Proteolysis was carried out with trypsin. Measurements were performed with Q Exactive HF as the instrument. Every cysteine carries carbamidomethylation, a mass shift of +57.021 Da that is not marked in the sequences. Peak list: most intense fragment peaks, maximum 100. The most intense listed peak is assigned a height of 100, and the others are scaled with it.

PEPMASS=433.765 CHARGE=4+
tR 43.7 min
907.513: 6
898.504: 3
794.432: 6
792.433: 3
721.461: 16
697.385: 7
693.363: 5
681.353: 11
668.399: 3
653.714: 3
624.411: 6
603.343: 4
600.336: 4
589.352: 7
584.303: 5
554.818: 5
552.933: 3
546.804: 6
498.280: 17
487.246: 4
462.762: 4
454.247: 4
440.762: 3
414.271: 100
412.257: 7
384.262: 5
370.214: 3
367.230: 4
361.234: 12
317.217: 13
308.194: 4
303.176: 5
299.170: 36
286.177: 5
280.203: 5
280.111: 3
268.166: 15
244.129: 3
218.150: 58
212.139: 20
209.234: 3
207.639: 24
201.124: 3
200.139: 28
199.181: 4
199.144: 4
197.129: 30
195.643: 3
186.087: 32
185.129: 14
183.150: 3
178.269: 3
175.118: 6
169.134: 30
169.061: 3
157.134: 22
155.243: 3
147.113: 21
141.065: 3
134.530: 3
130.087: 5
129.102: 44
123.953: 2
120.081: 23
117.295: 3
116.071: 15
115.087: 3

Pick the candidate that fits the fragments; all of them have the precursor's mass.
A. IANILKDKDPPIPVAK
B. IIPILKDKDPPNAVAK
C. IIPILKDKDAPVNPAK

Final answer: A, IANILKDKDPPIPVAK. Matched b and y ions per candidate: 14 for A, 3 for B and 2 for C.

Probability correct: 0.99
Peaks accounted for:
- 147.113: y1
- 218.150: y2
- 317.217: y3
- 414.271: y4
- 207.639: y4++
- 624.411: y6
- 721.461: y7
- 361.234: y7++
- 185.129: b2
- 299.170: b3
- 412.257: b4
- 554.818: b10++
- 370.214: b10+++
- 603.343: b11++
- 129.102: y1-H2O
- 130.087: y1-NH3
- 200.139: y2-H2O
- 201.124: y2-NH3
- 157.134: a2
- 384.262: a4
- 169.134: int(PV-CO)
- 186.087: int(AN)
- 197.129: int(PV)
- 244.129: int(KD)
- 268.166: int(PVA)
- 308.194: int(PPI)